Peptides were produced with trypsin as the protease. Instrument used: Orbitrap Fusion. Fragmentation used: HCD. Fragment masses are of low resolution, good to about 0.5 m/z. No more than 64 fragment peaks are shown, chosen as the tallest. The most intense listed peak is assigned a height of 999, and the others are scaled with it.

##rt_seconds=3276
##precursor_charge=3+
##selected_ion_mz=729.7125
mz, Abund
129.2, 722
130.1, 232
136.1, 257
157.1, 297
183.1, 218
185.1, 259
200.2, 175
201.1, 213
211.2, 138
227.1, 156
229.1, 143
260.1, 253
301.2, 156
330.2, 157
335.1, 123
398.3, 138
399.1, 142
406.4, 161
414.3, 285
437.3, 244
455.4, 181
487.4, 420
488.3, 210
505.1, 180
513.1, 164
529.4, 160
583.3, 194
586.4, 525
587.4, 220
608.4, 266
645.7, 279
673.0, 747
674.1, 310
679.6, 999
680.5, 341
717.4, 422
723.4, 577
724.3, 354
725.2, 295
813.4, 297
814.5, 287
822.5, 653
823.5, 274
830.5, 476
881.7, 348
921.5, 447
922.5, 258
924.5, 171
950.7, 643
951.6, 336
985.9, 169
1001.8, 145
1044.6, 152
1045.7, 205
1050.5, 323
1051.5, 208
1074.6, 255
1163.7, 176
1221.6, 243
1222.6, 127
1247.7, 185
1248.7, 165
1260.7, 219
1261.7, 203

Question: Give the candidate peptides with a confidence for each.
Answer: ATKIPCESPPLEVVDTTASTK
Est. probability: 98%

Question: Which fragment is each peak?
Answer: 335.1 y3, 406.4 y4, 608.4 y6, 723.4 y7, 822.5 y8, 921.5 y9, 1050.5 y10, 1163.7 y11, 1260.7 y12, 679.6 y13++, 301.2 b3, 414.3 b4, 830.5 b8, 513.1 b10++, 129.2 y1-H2O, 813.4 b8-NH3, 586.4 a6, 724.3 y7 13C, 823.5 y8 13C, 922.5 y9 13C, 1051.5 y10 13C, 1261.7 y12 13C

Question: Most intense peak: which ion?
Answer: The peak at m/z 679.6 comes from y13++, that is, the last 13 residues (PPLEVVDTTASTK), charge 2+.

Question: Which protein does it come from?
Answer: Proliferation marker protein Ki-67 (MKI67, P46013), residues 2701 to 2721.

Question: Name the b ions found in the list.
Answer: b3, b4, b8 and b10.